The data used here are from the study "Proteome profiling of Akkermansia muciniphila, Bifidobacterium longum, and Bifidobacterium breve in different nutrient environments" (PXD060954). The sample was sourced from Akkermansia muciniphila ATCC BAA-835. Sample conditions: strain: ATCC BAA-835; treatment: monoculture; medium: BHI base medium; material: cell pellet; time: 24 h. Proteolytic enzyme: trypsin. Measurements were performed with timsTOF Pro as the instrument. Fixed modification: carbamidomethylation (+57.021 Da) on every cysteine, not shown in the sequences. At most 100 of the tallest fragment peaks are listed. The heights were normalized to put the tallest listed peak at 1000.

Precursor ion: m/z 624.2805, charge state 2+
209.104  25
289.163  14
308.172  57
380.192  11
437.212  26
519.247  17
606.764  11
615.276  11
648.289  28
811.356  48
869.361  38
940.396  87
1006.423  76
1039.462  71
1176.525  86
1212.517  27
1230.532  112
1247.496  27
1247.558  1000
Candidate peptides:
#1 AHVEYETENR - 90%
Share of listed intensity explained: 83%; Bond coverage: 7 of 9; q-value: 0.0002; Organism: Akkermansia muciniphila; Precursor neutral mass: 1246.546 Da; Order not fixed by the main ion series: T7-E8, N9-R10
Identified fragments:
ion	m/z
b2	209.104
y2	289.163
b3	308.172
b4	437.212
y4	519.247
precursor-18^2+	615.276
y5	648.289
y6	811.356
y7	940.396
y8	1039.462
y9	1176.525
precursor	1247.558